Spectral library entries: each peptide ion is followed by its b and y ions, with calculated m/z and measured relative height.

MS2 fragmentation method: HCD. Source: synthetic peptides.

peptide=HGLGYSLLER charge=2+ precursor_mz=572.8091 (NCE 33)
{175.119, 32} [y1]
{195.088, 51} [b2]
{304.162, 3} [y2]
{308.172, 11} [b3]
{365.193, 3} [b4]
{417.246, 3} [y3]
{530.330, 3} [y4]
{617.362, 12} [y5]
{728.373, 5} [b7]
{780.425, 7} [y6]
{837.446, 45} [y7]
{841.457, 2} [b8]
{950.531, 38} [y8]
{970.499, 2} [b9]
{1007.552, 100} [y9]

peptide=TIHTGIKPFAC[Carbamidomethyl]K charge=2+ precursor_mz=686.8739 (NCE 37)
{147.113, 24} [y1]
{215.139, 7} [b2]
{307.143, 41} [y2]
{352.198, 39} [b3]
{378.181, 23} [y3]
{453.246, 7} [b4]
{510.267, 12} [b5]
{525.249, 7} [y4]
{579.808, 19} [y10++]
{622.302, 100} [y5]
{750.397, 20} [y6]
{920.502, 18} [y8]
{1021.550, 30} [y9]
{1158.609, 9} [y10]

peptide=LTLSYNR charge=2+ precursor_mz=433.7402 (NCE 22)
{215.139, 50} [b2]
{289.162, 2} [y2]
{326.674, 13} [y5++]
{377.198, 4} [y6++]
{415.255, 2} [b4]
{452.225, 13} [y3]
{539.257, 52} [y4]
{652.341, 100} [y5]
{753.389, 26} [y6]

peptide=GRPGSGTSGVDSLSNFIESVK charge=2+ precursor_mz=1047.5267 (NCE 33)
{147.113, 73} [y1]
{214.130, 49} [b2]
{246.181, 35} [y2]
{333.213, 100} [y3]
{462.256, 79} [y4]
{575.340, 30} [y5]
{629.805, 15} [b14++]
{760.360, 34} [b16++]
{836.451, 16} [y7]
{856.427, 29} [b10]
{971.454, 81} [b11]
{1123.599, 24} [y10]
{1171.570, 34} [b13]
{1258.602, 20} [b14]
{1372.645, 31} [b15]
{1519.714, 21} [b16]

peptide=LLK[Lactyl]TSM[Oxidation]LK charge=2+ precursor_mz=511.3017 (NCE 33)
{147.113, 21} [y1]
{227.175, 21} [b2]
{260.197, 7} [y2]
{398.218, 22} [y6++]
{407.232, 6} [y3]
{427.292, 11} [b3]
{454.760, 18} [y7++]
{494.264, 25} [y4]
{528.339, 1} [b4]
{595.312, 78} [y5]
{762.407, 2} [b6]
{795.428, 100} [y6]
{908.512, 22} [y7]

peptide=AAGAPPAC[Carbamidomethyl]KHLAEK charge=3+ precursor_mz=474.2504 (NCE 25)
{143.081, 14} [b2]
{200.103, 11} [b3]
{271.140, 6} [b4]
{527.279, 5} [y9++]
{575.805, 100} [y10++]
{611.324, 4} [y11++]
{639.835, 64} [y12++]
{675.353, 10} [y13++]
{1053.551, 3} [y9]

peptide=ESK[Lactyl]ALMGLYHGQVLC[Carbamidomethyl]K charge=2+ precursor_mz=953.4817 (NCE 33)
{147.113, 32} [y1]
{417.198, 100} [b3]
{488.235, 74} [b4]
{601.319, 25} [b5]
{704.376, 11} [y6]
{1174.604, 33} [y10]
{1202.587, 13} [b10]
{1387.667, 21} [b12]
{1486.736, 22} [b13]
{1599.820, 16} [b14]

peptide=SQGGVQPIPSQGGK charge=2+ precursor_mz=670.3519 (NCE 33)
{147.113, 3} [y1]
{204.134, 1} [y2]
{216.098, 20} [b2]
{261.156, 7} [y3]
{273.119, 5} [b3]
{330.141, 6} [b4]
{389.214, 3} [y4]
{429.209, 8} [b5]
{476.246, 4} [y5]
{557.268, 4} [b6]
{573.299, 100} [y6]
{686.383, 3} [y7]
{767.405, 3} [b8]
{783.436, 36} [y8]
{911.495, 4} [y9]
{1010.563, 2} [y10]
{1067.584, 2} [y11]
{1124.606, 9} [y12]

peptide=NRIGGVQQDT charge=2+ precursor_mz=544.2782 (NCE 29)
{120.066, 27} [y1]
{235.092, 29} [y2]
{271.151, 27} [b2]
{299.177, 7} [b6++]
{363.151, 16} [y3]
{363.206, 16} [b7++]
{384.235, 20} [b3]
{427.236, 12} [b8++]
{441.257, 13} [b4]
{484.749, 11} [b9++]
{491.210, 6} [y4]
{498.278, 19} [b5]
{597.347, 100} [b6]
{704.321, 2} [y7]
{725.405, 93} [b7]
{817.405, 5} [y8]
{853.464, 34} [b8]
{968.491, 10} [b9]

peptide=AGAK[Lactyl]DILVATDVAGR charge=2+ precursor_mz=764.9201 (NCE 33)
{129.066, 3} [b2]
{175.119, 11} [y1]
{200.103, 10} [b3]
{232.140, 5} [y2]
{303.178, 8} [y3]
{400.219, 15} [b4]
{402.246, 21} [y4]
{515.246, 28} [b5]
{517.273, 9} [y5]
{618.321, 21} [y6]
{628.330, 14} [b6]
{689.358, 72} [y7]
{741.414, 8} [b7]
{788.426, 75} [y8]
{840.483, 3} [b8]
{901.510, 100} [y9]
{911.520, 1} [b9]
{1014.594, 41} [y10]
{1129.621, 62} [y11]
{1329.737, 8} [y12]
{1400.774, 1} [y13]

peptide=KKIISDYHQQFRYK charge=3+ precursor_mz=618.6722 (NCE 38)
{129.102, 100} [b2++]
{147.113, 13} [y1]
{242.186, 3} [b4++]
{257.197, 9} [b2]
{310.176, 5} [y2]
{370.281, 7} [b3]
{466.277, 7} [y3]
{483.365, 2} [b4]
{503.764, 16} [y7++]
{585.296, 15} [y8++]
{613.346, 15} [y4]
{642.810, 5} [y9++]
{685.424, 2} [b6]
{686.326, 17} [y10++]
{741.404, 30} [y5]
{742.868, 15} [y11++]
{799.410, 10} [y12++]
{848.488, 2} [b7]
{854.452, 1} [b13++]
{863.457, 5} [y13++]
{869.463, 41} [y6]
{1006.522, 17} [y7]
{1169.585, 11} [y8]
{1284.612, 3} [y9]
{1371.644, 16} [y10]
{1484.728, 6} [y11]

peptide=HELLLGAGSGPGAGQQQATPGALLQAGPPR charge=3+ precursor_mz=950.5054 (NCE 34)
{175.119, 13} [y1]
{267.109, 15} [b2]
{272.172, 3} [y2]
{369.224, 8} [y3]
{380.193, 12} [b3]
{426.246, 13} [y4]
{493.277, 18} [b4]
{497.283, 9} [y5]
{538.814, 6} [y11++]
{606.361, 12} [b5]
{625.342, 11} [y6]
{663.382, 7} [b6]
{734.420, 11} [b7]
{738.426, 12} [y7]
{791.441, 7} [b8]
{851.510, 6} [y8]
{878.473, 6} [b9]
{922.547, 3} [y9]
{979.568, 9} [y10]
{1076.621, 100} [y11]
{1089.569, 4} [b12]
{1160.606, 10} [b13]
{1177.669, 22} [y12]
{1248.706, 18} [y13]
{1345.686, 8} [b15]
{1376.765, 7} [y14]
{1473.745, 4} [b16]

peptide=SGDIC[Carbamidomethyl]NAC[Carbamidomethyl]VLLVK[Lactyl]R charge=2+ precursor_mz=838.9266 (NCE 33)
{145.061, 13} [b2]
{175.119, 68} [y1]
{260.088, 100} [b3]
{375.235, 50} [y2]
{474.303, 47} [y3]
{533.202, 11} [b5]
{587.388, 51} [y4]
{700.472, 50} [y5]
{799.540, 41} [y6]